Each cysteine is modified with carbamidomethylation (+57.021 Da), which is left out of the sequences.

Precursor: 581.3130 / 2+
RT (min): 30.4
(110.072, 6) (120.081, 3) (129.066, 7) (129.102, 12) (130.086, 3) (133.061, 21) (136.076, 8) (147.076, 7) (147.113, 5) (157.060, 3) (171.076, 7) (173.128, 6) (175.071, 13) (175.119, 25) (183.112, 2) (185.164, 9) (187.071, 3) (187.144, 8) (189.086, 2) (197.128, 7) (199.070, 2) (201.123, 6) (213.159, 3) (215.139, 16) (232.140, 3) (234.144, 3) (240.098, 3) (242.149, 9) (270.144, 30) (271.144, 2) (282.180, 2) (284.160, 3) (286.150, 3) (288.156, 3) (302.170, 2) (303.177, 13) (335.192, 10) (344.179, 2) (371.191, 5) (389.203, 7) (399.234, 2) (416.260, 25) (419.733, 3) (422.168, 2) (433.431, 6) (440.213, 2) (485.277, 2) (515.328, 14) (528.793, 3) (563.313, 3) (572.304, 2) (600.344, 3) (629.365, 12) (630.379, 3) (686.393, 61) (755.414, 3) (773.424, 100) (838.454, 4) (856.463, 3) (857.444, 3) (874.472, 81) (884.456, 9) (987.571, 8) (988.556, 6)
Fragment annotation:
y1 +R 175.119
y2 +Q 303.177
y3 +L 416.260
y4 +V 515.328
y5 +N 629.365
y6 +G 686.393
y7 +S 773.424
y8 +T 874.472
b2 +SS 175.071
b3 +L 288.156
b4 +T 389.203
y2-NH3 286.150
y3-NH3 399.234
y7-H2O 755.414
y8-H2O 856.463
y8-NH3 857.444
y9-H2O++ 485.277
y10-H2O++ 528.793
b2-H2O 157.060
b3-H2O 270.144
b4-H2O 371.191
a2 147.076
precursor-H2O++ 572.304
internal-TS-H2O 171.076
internal-SL-CO 173.128
internal-SL-H2O 183.112
internal-VL-CO 185.164
internal-LT-CO 187.144
internal-TS 189.086
internal-LT-H2O 197.128
internal-SL 201.123
internal-VL 213.159
internal-LT 215.139
internal-LQ 242.149
internal-SLT-H2O 284.160
internal-SLT 302.170
Putative IDs: {"SSLTSGNVLQR": 0.99}
PTMs: none
Calculated monoisotopic mass: 1160.6149 Da
Precursor mass error: -3.0 ppm
Share of listed intensity explained: 78%
Bonds covered: 9 of 10
Neutral mass: 1160.611 Da

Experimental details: The origin of the sample is Homo sapiens. MS/MS fragmentation: HCD.